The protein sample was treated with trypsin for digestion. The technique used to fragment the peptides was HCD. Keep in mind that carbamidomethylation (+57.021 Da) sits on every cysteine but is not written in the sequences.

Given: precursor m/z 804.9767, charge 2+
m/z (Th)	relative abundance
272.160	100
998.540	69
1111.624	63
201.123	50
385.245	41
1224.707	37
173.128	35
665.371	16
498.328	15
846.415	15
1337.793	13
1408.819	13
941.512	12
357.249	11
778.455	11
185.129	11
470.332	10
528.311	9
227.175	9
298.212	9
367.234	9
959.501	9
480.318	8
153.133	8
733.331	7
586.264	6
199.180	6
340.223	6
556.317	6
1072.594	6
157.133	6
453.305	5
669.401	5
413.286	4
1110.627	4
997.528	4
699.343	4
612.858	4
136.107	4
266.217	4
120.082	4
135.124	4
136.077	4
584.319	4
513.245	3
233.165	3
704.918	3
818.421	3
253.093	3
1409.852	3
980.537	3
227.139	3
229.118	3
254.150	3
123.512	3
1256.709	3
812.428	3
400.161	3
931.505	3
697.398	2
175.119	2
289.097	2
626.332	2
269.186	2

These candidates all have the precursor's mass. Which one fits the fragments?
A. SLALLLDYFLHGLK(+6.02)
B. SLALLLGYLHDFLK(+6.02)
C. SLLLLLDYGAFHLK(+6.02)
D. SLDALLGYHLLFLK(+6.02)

Answer: B (SLALLLGYLHDFLK(+6.02)).

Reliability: very strong, 99%
Fragment annotation:
  120.082 immonium F
  135.124 y1-H2O
  136.077 immonium Y
  136.107 y1-NH3
  153.133 y1
  157.133 internal-LA-CO
  173.128 a2
  185.129 internal-LA
  199.180 internal-LL-CO
  201.123 b2
  227.175 internal-LL
  253.093 internal-HD
  254.150 b3-H2O
  266.217 y2
  272.160 b3
  298.212 internal-LAL
  357.249 a4
  367.234 b4-H2O
  385.245 b4
  400.161 internal-HDF
  413.286 y3
  470.332 a5
  480.318 b5-H2O
  498.328 b5
  513.245 internal-LHDF
  528.311 y4
  556.317 y9(2+)
  612.858 y10(2+)
  665.371 y5
  669.401 y11(2+)
  704.918 y12(2+)
  778.455 y6
  941.512 y7
  980.537 y8-H2O
  998.540 y8
  1111.624 y9
  1224.707 y10
  1337.793 y11
  1408.819 y12